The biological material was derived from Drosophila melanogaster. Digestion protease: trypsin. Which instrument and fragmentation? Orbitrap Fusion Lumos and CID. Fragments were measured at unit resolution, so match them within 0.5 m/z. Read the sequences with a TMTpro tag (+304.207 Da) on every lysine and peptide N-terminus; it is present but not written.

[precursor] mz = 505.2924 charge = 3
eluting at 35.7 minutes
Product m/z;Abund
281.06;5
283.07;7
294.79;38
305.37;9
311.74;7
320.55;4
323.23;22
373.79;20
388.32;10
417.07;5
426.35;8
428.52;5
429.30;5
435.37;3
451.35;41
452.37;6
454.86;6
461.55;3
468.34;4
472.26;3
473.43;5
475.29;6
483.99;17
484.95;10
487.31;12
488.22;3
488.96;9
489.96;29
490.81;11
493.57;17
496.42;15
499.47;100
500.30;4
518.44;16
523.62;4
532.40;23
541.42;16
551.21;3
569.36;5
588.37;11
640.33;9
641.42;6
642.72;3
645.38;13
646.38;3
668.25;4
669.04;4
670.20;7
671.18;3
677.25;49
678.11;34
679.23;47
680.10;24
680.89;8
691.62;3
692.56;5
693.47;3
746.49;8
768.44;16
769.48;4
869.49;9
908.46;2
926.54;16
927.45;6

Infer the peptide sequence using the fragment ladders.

The neutral mass is 1512.855 Da for the 3+ precursor at m/z 505.2924.

y fragments, read from the C-terminus, starting with one water and one proton (19.018):
y1 451.35: +432.33 = K(+304.21)
y2 588.37: +137.02 = H
y3 645.38: +57.01 = G
y4 746.49: +101.11 = T
Delta mass, final y ion to intact peptide (MH+): 767.37 = an unresolved gap

The b ions, taken from the N-terminus, build up from a proton (1.007):
b1 468.34: +467.33 = Y with the terminal +304.21
b2 569.36: +101.02 = T
b3 640.33: +70.97 = A
b4 768.44: +128.11 = Q
b5 869.49: +101.05 = T
b6 926.54: +57.05 = G
From: last b ion; to: whole peptide (MH+ - H2O); difference: 569.31 = maybe H + K(+304.21); order not shown

The peptide YTAQTGHK is the match, with a theoretical mass of 1512.855 Da.

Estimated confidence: 99%
Matched peaks:
y2^2	294.79
y3^2	323.23
y4^2	373.79
b5^2	435.37
y1	451.35
y1 iso1	452.37
b1	468.34
y6^2	473.43
p-H2O^3	499.47
b7^2	532.40
a2	541.42
b2	569.36
y2	588.37
b3	640.33
y3	645.38
y3 iso1	646.38
y4	746.49
b4	768.44
b4 iso1	769.48
b5	869.49
b6-H2O	908.46
b6	926.54
b6 iso1	927.45